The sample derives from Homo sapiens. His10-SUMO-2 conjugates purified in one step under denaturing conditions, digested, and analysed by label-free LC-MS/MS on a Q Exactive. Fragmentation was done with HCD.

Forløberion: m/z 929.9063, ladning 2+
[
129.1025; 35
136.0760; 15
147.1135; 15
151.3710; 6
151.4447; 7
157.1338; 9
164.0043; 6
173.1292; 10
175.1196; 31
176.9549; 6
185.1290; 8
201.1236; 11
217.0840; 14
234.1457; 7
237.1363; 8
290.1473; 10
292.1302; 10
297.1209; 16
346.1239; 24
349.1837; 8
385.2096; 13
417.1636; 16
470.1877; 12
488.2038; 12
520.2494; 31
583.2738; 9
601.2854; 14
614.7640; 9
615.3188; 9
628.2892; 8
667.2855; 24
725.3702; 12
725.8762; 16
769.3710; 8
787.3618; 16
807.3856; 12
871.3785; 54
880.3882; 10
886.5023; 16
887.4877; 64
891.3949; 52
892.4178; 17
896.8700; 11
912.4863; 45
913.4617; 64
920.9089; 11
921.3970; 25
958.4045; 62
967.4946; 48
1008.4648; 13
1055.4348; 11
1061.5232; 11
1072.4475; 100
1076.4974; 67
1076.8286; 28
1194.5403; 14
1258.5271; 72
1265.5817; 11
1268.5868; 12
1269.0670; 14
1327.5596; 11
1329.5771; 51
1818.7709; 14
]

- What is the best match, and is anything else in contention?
  ALSEEAWNSGFM[Oxidation]GNSSR
Posterior probability: 0.99

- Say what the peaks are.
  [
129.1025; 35 [unassigned]
136.0760; 15 [unassigned]
147.1135; 15 [unassigned]
151.3710; 6 [unassigned]
151.4447; 7 [unassigned]
157.1338; 9 [a2]
164.0043; 6 [unassigned]
173.1292; 10 [unassigned]
175.1196; 31 [y1]
176.9549; 6 [unassigned]
185.1290; 8 [b2]
201.1236; 11 [unassigned]
217.0840; 14 [unassigned]
234.1457; 7 [unassigned]
237.1363; 8 [unassigned]
290.1473; 10 [unassigned]
292.1302; 10 [internal SGF]
297.1209; 16 [unassigned]
346.1239; 24 [internal SEE]
349.1837; 8 [y3]
385.2096; 13 [unassigned]
417.1636; 16 [internal SEEA]
470.1877; 12 [unassigned]
488.2038; 12 [unassigned]
520.2494; 31 [y5]
583.2738; 9 [b6-H2O]
601.2854; 14 [b6]
614.7640; 9 [unassigned]
615.3188; 9 [unassigned]
628.2892; 8 [unassigned]
667.2855; 24 [y6]
725.3702; 12 [unassigned]
725.8762; 16 [unassigned]
769.3710; 8 [unassigned]
787.3618; 16 [b7]
807.3856; 12 [unassigned]
871.3785; 54 [y8]
880.3882; 10 [unassigned]
886.5023; 16 [unassigned]
887.4877; 64 [unassigned]
891.3949; 52 [unassigned]
892.4178; 17 [unassigned]
896.8700; 11 [unassigned]
912.4863; 45 [unassigned]
913.4617; 64 [unassigned]
920.9089; 11 [p-H2O 2+]
921.3970; 25 [p-NH3 2+]
958.4045; 62 [y9]
967.4946; 48 [unassigned]
1008.4648; 13 [unassigned]
1055.4348; 11 [y10-NH3]
1061.5232; 11 [unassigned]
1072.4475; 100 [y10]
1076.4974; 67 [unassigned]
1076.8286; 28 [unassigned]
1194.5403; 14 [y11-CH4SO]
1258.5271; 72 [y11]
1265.5817; 11 [unassigned]
1268.5868; 12 [unassigned]
1269.0670; 14 [unassigned]
1327.5596; 11 [unassigned]
1329.5771; 51 [y12]
1818.7709; 14 [unassigned]
]

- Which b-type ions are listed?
  b2, b6 and b7.